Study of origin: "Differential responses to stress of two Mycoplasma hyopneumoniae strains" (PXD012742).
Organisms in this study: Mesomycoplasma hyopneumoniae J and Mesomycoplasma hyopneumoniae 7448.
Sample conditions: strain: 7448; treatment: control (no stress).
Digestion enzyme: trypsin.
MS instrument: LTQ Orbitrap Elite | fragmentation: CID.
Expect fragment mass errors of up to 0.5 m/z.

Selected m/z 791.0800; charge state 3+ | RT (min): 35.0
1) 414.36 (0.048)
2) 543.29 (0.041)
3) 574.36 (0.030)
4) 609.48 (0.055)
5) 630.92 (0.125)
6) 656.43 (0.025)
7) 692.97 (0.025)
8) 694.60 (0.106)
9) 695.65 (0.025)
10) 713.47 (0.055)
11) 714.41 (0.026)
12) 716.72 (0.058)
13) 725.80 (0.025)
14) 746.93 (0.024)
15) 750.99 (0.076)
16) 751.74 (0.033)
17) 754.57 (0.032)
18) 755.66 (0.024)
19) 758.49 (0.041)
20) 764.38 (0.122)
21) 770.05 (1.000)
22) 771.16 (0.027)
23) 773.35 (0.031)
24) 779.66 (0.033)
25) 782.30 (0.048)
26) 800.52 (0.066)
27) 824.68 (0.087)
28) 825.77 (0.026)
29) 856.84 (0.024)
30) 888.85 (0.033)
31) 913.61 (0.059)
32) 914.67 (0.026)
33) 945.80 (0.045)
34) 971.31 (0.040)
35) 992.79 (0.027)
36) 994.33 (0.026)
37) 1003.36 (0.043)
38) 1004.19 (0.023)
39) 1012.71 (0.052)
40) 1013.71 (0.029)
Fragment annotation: 414.36 = y4, 543.29 = y5, 630.92 = y17^3, 656.43 = y6, 694.60 = y13^2, 713.47 = y7, 714.41 = y7 iso1, 750.99 = y14^2, 800.52 = y8, 824.68 = y15^2, 913.61 = y9, 914.67 = y9 iso1
Peptide: [-17.0265]-QLAADNKM[+15.9949]LGRFNLSGIEAAPR
Estimated confidence: secure, 99%
Lower-ranked matches: none found
Elemental formula: C102H167N31O32S; Theoretical neutral mass: 2370.2114 Da; Cleavages seen: 10 of 21